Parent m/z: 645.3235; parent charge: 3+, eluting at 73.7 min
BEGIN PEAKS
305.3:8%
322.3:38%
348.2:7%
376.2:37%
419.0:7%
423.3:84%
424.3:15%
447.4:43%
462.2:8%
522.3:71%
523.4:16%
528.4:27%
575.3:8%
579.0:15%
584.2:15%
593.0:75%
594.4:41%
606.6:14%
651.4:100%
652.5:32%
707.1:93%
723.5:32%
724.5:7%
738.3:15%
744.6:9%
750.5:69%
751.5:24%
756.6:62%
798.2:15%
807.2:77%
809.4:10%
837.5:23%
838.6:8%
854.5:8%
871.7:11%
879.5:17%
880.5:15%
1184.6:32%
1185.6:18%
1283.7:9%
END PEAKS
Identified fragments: 651.4 -> y(5) | 707.1 -> b(9)²⁺ | 423.3 -> y(3) | 807.2 -> b(11)²⁺ | 593.0 -> b(7)²⁺ | 522.3 -> y(4) | 750.5 -> y(6) | 756.6 -> b(10)²⁺ | 447.4 -> b(2) | 594.4 -> b(3) | 322.3 -> y(2) | 1184.6 -> b(7) | 723.5 -> b(4) | 652.5 -> y(5) 13C | 528.4 -> b(6)²⁺ | 751.5 -> y(6) 13C | 837.5 -> b(5) | 1185.6 -> b(7) 13C | 879.5 -> y(7) | 523.4 -> y(4) 13C | 424.3 -> y(3) 13C | 798.2 -> b(11)-H2O²⁺ | 606.6 -> y(9)²⁺ | 871.7 -> b(12)-H2O²⁺ | 809.4 -> a(5) | 744.6 -> y(11)²⁺ | 1283.7 -> b(8) | 305.3 -> y(2)-NH3 | 838.6 -> b(5) 13C | 724.5 -> b(4) 13C | 348.2 -> a(1)
Rank 1: (itraq8)-AAFENW(diox)EVEVTFR
Estimated probability: 0.90
Mods: an iTRAQ 8-plex tag on the N-terminus and dioxidation on W6
Monoisotopic mass: 1932.9524 Da
Share of listed intensity explained: 90%
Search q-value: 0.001

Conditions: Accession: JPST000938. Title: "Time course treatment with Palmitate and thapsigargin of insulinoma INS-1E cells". The sample was prepared from Rattus rattus. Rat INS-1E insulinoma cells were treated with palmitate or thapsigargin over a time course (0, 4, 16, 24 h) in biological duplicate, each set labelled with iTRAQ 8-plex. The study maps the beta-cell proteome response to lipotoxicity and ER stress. Sample conditions: material: INS-1E insulinoma cells; strain: INS-1E. Enzymatic digestion was performed using trypsin. The instrument was LTQ Orbitrap Velos, and the fragmentation method was CID. Fragments were measured at unit resolution, so match them within 0.5 m/z.